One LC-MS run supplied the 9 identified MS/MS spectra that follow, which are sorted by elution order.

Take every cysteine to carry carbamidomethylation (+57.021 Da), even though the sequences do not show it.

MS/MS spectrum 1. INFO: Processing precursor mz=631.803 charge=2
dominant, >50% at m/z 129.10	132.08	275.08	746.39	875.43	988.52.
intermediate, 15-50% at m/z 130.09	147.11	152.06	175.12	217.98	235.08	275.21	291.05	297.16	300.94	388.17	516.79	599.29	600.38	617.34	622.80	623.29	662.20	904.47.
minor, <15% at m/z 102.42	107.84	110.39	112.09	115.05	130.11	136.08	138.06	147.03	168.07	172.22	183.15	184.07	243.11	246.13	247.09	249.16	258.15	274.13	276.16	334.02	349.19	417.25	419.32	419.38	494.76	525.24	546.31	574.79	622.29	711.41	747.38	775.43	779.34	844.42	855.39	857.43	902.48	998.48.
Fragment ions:
275.08 b2
875.43 y7
988.52 y8
746.39 y6
623.29 precursor-NH3++
388.17 b3
617.34 y5
175.12 y1
247.09 a2
494.76 y8++
546.31 y4
112.09 imm(R-NH3)
Top hit: NCLEEAENKR [almost certain]
Mods: only the fixed ones | Bond coverage: 6 of 9 | Residues the ladder does not order: N1-C2, E7-K9

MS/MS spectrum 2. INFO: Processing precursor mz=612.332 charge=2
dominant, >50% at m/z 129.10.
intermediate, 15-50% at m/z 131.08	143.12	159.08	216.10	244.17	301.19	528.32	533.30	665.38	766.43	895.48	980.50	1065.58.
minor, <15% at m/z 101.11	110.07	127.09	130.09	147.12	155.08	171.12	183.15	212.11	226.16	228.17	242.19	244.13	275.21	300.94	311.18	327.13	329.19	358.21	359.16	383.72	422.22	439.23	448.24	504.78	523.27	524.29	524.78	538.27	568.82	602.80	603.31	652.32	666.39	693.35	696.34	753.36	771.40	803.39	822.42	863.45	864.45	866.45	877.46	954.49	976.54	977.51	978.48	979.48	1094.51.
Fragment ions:
129.10 y1-H2O
895.48 y8
244.17 y2
216.10 b3
533.30 y10++
143.12 internal GI-CO
131.08 a2
766.43 y7
301.19 a4
528.32 y5
665.38 y6
980.50 b10
159.08 b2
1065.58 y10
147.12 y1
358.21 y3
568.82 y11++
226.16 y2-H2O
329.19 b4
448.24 y8++
504.78 y9++
877.46 y8-H2O
383.72 y7++
171.12 internal GI
130.09 y1-NH3
866.45 b9
212.11 internal NP
110.07 imm(H)
524.29 y10-H2O++
439.23 y8-H2O++
696.34 b7
101.11 imm(K)
422.22 internal HGLN
753.36 b8
524.78 y10-NH3++
311.18 b4-H2O
Top hit: SAGIETHGLNPK [almost certain]
Mods: none | Bond coverage: 11 of 11 | Residues the ladder does not order: none

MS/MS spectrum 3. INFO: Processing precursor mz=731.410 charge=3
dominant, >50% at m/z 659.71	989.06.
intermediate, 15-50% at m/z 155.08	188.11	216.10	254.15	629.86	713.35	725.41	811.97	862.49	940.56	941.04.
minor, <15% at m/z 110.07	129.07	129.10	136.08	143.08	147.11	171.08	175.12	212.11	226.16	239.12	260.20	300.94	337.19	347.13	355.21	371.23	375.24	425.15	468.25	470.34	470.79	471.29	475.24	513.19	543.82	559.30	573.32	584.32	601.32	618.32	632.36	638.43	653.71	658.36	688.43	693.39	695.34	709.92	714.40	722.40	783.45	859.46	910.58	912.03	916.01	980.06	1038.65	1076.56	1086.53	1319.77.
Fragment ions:
659.71 y21+++
989.06 y21++
862.49 y18++
188.11 a2
216.10 b2
254.15 internal PGV
811.97 y17++
725.41 precursor-H2O+++
638.43 y6
147.11 y1
470.34 y4
912.03 y19++
260.20 y2
709.92 y15++
129.10 y1-H2O
1038.65 y11
783.45 y16++
110.07 imm(H)
980.06 y21-H2O++
1319.77 y14
693.39 y22+++
Top hit: NTPGVTGFVGSHGAGSKPAPLLK [almost certain]
Mods: none | Bond coverage: 13 of 22 | Residues the ladder does not order: P3-G4, G10-H12, G13-K17, P18-A19, P20-L21

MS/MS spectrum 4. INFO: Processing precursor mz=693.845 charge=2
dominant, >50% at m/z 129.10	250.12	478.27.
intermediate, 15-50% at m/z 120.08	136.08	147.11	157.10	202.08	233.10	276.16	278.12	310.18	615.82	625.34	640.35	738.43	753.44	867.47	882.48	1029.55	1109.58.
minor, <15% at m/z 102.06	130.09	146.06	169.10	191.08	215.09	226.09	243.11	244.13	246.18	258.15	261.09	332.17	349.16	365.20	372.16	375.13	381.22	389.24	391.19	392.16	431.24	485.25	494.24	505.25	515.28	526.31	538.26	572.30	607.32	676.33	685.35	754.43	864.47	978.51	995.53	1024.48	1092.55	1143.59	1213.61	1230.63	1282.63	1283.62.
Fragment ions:
478.27 y4
250.12 a2
129.10 y1-H2O
136.08 imm(Y)
278.12 b2
147.11 y1
625.34 y5
120.08 imm(F)
1109.58 y9
310.18 y2
738.43 y6
867.47 y7
130.09 y1-NH3
243.11 internal NQ
261.09 b2-NH3
995.53 y8
392.16 b3
332.17 internal PAY
375.13 b3-NH3
978.51 y8-NH3
372.16 internal NQE
169.10 internal PA
381.22 y3
485.25 internal NQEL
1092.55 y9-NH3
102.06 imm(E)
Top hit: NYNQELFPAYK [almost certain]
Mods: none | Bond coverage: 9 of 10 | Residues the ladder does not order: N1-Y2

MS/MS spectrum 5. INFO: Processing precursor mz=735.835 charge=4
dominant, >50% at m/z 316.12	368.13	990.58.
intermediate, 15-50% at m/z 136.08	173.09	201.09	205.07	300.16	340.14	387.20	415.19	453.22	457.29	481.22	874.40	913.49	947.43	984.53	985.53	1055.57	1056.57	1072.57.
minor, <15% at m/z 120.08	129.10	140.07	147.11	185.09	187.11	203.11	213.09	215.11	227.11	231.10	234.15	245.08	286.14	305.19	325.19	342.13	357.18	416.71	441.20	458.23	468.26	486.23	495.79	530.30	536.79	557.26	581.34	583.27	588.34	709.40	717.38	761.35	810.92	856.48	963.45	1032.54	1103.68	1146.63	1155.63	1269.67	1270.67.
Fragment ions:
136.08 imm(Y)
874.40 y14++
457.29 y4
300.16 a3
947.43 b9-H2O
203.11 a2
583.27 y14+++
588.34 y5
717.38 y6
147.11 y1
120.08 imm(F)
231.10 b2
213.09 b2-H2O
129.10 y1-H2O
761.35 y12++
Top hit: ETPIDHTNGPMPEDYFDTYEMPGRK [highly likely]
Mods: none | Bond coverage: 7 of 24 | Residues the ladder does not order: E1-T2, P3-M11, P12-E13, D14-Y19, P22-R24
Another precursor seems to contribute: AEDVAAGFQIYASK (2+, m/z 735.38): b2 201.09, y2 234.15, y3 305.19, b3 316.12, b4 415.19, b5 486.23, b6 557.26, y5 581.34, y6 709.40, y8 913.49, y9 984.53, y10 1055.57, y12 1269.67

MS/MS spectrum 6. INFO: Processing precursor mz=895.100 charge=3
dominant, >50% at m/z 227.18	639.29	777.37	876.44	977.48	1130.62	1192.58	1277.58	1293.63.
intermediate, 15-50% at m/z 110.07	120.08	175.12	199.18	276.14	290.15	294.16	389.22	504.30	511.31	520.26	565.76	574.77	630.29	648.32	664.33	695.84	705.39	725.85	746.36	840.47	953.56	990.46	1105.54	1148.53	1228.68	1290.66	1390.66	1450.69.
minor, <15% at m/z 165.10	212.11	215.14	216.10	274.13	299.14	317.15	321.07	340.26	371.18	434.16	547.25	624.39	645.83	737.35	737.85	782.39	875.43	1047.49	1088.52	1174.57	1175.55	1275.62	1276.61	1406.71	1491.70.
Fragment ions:
977.48 y8
777.37 y6
876.44 y7
1293.63 y11
1192.58 y10
639.29 b12++
1277.58 b12
630.29 b12-H2O++
175.12 y1
664.33 b6
290.15 y2
294.16 b3
648.32 y5
1105.54 y9
520.26 y4
389.22 y3
1390.66 b13
565.76 b11-H2O++
504.30 b5
746.36 b14++
695.84 b13++
574.77 b11++
990.46 b9
110.07 imm(H)
1148.53 b11
1088.52 y9-NH3
216.10 internal SQ
1174.57 y10-H2O
215.14 internal IT
1406.71 y12
737.85 b14-H2O++ M+1
1276.61 y11-NH3
274.13 internal IC
212.11 internal PN
1175.55 y10-NH3
1047.49 b10
737.35 b14-H2O++
1275.62 y11-H2O
299.14 internal TSQ-H2O
317.15 internal TSQ
1491.70 b14
371.18 internal PIC
875.43 b8
Top hit: VGHPICPNDGTEITSQTVEQMVDR [almost certain]
Mods: only the fixed ones | Bond coverage: 19 of 23 | Residues the ladder does not order: V1-H3, P4-I5, P7-N8

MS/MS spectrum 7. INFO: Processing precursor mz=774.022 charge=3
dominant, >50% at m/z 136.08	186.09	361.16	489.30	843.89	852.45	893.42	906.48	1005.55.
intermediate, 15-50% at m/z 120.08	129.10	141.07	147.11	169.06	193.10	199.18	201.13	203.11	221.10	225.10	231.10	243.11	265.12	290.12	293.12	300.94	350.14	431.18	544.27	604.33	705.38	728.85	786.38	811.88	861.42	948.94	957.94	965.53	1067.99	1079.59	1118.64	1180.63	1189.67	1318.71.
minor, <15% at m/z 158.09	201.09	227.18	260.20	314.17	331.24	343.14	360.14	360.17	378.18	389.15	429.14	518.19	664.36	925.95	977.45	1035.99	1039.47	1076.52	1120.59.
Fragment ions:
852.45 y6
489.30 y3
186.09 b2
843.89 y13++
893.42 y14++
136.08 imm(Y)
243.11 b3
957.94 y15++
705.38 y5
169.06 b2-NH3
147.11 y1
193.10 internal GY-CO
1067.99 y17++
861.42 y14-CH4SO++
221.10 internal GY
129.10 y1-H2O
948.94 y15-H2O++
1180.63 y9
293.12 internal YE
965.53 y7
604.33 y4
786.38 y12++
1079.59 y8
728.85 y11++
811.88 y13-CH4SO++
350.14 internal GYE
120.08 imm(F)
265.12 internal YE-CO
225.10 b3-H2O
1035.99 y17-CH4SO++
925.95 y15-CH4SO++
518.19 b5-NH3
158.09 a2
1039.47 y16++
389.15 b4-NH3
Top hit: ANGYEVDDEM(ox)TNIFTDWRK [almost certain]
Mods: oxidation on M10 | Bond coverage: 15 of 18 | Residues the ladder does not order: A1-N2, E9-M10, W17-R18
Another precursor seems to contribute: TEEALVNQDAFALK (2+, m/z 774.91): b2 231.10, y2 260.20, y3 331.24, b4 431.18, b5 544.27, y8 906.48, y9 1005.55, y10 1118.64, y11 1189.67, y12 1318.71

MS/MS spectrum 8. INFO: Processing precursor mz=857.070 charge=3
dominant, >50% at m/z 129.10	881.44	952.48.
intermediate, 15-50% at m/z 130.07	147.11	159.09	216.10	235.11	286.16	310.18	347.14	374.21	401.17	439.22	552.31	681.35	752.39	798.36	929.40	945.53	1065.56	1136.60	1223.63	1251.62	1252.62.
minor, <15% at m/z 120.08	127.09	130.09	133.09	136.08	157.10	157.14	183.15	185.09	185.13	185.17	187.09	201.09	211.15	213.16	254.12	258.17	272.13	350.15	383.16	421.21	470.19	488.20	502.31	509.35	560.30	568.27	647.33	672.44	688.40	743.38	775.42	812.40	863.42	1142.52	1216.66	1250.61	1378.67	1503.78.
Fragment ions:
129.10 y1-H2O
159.09 imm(W)
929.40 y7
798.36 y6
147.11 y1
130.07 y2-NH3++
286.16 b2
136.08 imm(Y)
120.08 imm(F)
258.17 a2
1142.52 y9
568.27 y4
130.09 y1-NH3
Top hit: VWLNLHESDFEGNVMTEYEEK [highly likely]
Mods: none | Bond coverage: 6 of 20 | Residues the ladder does not order: V1-W2, L3-G12, N13-V14, T16-E17, Y18-E20

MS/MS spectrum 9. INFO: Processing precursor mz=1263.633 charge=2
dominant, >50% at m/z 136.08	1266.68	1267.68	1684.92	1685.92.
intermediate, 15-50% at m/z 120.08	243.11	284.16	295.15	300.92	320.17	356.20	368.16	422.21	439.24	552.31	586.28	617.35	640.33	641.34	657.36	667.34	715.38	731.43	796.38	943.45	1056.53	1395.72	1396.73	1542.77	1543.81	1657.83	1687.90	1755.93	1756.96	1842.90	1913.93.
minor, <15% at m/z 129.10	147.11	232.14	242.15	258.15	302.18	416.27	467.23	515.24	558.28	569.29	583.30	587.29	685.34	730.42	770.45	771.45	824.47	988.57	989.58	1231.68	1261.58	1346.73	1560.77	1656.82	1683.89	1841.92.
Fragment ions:
1267.68 y10 M+1
1266.68 y10
136.08 imm(Y)
439.24 a4
320.17 b3
943.45 y7
368.16 internal GYF
120.08 imm(F)
667.34 y5
1842.90 b16-NH3
796.38 y6
552.31 y4
1056.53 y8
715.38 internal PLLFED
1395.72 y11
1542.77 y12
467.23 b4
685.34 b6
1656.82 y13
1841.92 y15
147.11 y1
515.24 internal GYFF
258.15 y2-H2O
129.10 a2
Top hit: VGYFFAGQNFEPLLFEDLYEK [almost certain]
Mods: none | Bond coverage: 13 of 20 | Residues the ladder does not order: V1-Y3, F5-A6, G7-Q8, P12-L13, L18-E20
Another precursor seems to contribute: STLLNQIAPELDLETGVISNALGR (2+, m/z 1262.70): y2 232.14, b3 302.18, y4 416.27, y6 617.35, y7 730.42, b7 770.45

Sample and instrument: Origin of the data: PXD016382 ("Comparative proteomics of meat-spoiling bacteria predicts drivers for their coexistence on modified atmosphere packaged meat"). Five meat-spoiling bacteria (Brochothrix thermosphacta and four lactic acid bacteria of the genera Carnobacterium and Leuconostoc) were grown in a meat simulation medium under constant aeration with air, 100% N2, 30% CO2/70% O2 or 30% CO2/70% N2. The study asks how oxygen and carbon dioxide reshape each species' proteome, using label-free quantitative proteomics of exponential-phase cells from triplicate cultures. Conditions of this sample: material: bacterial cells; medium: meat simulation medium; time: exponential growth phase. The proteins were cleaved with trypsin. Note that the data were acquired on Q Exactive HF-X with HCD fragmentation.